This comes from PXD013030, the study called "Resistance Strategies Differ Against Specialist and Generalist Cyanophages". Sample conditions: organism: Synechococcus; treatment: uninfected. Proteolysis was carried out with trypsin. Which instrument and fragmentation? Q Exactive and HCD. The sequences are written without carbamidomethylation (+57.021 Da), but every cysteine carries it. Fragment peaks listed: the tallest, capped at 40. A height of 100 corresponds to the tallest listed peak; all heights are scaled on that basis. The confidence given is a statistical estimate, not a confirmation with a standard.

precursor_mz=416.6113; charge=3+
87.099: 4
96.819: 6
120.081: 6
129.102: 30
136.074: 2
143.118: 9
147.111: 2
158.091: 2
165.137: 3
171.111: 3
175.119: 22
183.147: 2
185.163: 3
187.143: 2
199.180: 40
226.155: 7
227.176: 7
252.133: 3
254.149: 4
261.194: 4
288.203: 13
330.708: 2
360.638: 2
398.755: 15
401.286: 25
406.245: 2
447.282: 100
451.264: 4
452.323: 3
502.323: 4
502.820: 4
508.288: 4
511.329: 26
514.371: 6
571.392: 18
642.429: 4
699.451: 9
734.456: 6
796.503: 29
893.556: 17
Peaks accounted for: 175.119: y1 +R | 288.203: y2 +I | 401.286: y3 +L | 514.371: y4 +L | 571.392: y5 +G | 642.429: y6 +A | 699.451: y7 +G | 796.503: y8 +P | 398.755: y8++ | 893.556: y9 +P | 447.282: y9++ | 511.329: y10++ +K | 227.176: b2 +LI | 452.323: b4 +KP | 734.456: b8 | 158.091: y1-NH3 | 502.820: y10-NH3++ | 330.708: b7-NH3++ | 199.180: a2 | 143.118: int. GL-CO | 171.111: int. GL | 226.155: int. KP | 252.133: int. PPG
Candidates: {"LIKPPGAGLLIR": 0.99}
Mods: none | Formula: C59H106N16O13 | Monoisotopic mass: 1246.8125 Da | Precursor error: -0.4 ppm | Matched intensity: 82% | Bond coverage: 10 of 11 | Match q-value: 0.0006 | Order not fixed by the main ion series: none